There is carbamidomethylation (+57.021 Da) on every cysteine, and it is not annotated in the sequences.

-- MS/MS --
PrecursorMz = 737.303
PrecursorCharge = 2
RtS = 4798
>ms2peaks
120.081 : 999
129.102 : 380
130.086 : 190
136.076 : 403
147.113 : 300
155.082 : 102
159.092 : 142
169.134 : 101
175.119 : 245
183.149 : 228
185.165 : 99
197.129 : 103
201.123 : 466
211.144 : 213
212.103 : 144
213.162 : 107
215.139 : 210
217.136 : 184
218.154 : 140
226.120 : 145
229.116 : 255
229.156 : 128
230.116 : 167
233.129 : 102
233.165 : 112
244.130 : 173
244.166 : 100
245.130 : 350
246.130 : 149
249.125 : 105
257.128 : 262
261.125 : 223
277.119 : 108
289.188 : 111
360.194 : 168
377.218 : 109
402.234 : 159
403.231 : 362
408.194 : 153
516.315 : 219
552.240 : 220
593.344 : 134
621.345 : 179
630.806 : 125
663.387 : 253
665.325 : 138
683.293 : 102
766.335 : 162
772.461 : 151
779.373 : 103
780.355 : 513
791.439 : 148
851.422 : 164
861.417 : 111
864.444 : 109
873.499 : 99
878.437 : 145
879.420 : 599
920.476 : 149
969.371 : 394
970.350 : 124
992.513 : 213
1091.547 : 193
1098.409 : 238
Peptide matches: {"DLFEGNDDDMFR": "90%"}
Formula: C62H88N16O24S
Calculated mass: 1472.5878 Da
Share of listed intensity explained: 20%
Observed mass: 1472.591 Da
Residues whose order the peaks leave open: D1-L2, G5-D7, D8-F11
Annotated peaks: 175.119 y1, 683.293 y5, 969.371 y8, 1098.409 y9, 229.116 b2, 201.123 a2, 120.081 immonium F

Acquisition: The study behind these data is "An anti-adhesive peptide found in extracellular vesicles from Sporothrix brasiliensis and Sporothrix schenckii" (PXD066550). Biological source: Sporothrix sp. Extracellular vesicles were isolated from two sporotrichosis agents, Sporothrix brasiliensis and Sporothrix schenckii, grown on solid medium, and their protein cargo was characterised by label-free proteomics to find shared and species-specific components. Three biological replicates per species were run, mostly in technical duplicate. Enzyme used for proteolysis: trypsin. Setup: Orbitrap Exploris 480, HCD.